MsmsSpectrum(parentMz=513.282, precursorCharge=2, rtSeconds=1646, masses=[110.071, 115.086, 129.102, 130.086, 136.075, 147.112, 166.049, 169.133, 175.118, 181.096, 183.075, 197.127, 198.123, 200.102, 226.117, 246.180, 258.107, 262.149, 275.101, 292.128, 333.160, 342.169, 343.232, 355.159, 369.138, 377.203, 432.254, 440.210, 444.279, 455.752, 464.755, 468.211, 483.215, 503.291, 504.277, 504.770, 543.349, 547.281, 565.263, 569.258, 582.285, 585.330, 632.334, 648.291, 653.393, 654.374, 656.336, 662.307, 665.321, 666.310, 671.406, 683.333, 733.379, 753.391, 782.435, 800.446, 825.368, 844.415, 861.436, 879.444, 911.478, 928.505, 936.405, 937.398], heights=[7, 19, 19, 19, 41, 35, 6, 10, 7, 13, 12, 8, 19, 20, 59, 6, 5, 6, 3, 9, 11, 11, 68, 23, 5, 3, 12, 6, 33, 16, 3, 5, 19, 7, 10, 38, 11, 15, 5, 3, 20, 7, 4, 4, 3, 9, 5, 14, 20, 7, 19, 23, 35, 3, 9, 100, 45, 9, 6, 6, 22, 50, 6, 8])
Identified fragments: y7 (800.446); y3 (343.232); b2 (226.117); y8 (928.505); precursor-17^2 (504.770); y1 (147.112); y4 (444.279); b6 (683.333); b3 (355.159); y8-17 (911.478); b5 (582.285); b6-18 (665.321); y6 (671.406); y1-18 (129.102); y1-17 (130.086); b4 (483.215); a2 (198.123); y8-18^2 (455.752); y5 (543.349); internal PV-28 (169.133); precursor-18^2 (504.277); y7-18 (782.435); y6-17 (654.374); internal PV (197.127); b6-17 (666.310); y2 (246.180); b8-18 (861.436); b8 (879.444); internal QE (258.107); b5-17 (565.263); y6-18 (653.393); y8^2 (464.755)
Ranking:
1) PQEQVTPVK | 0.99
Mods: none | Chemical formula: C45H76N12O15 | Calculated mass: 1024.5553 Da | Explained intensity: 66% | Cleavages seen: 8 of 8 | Species: Homo sapiens

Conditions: The sample was sourced from Homo sapiens. The technique used to fragment the peptides was HCD.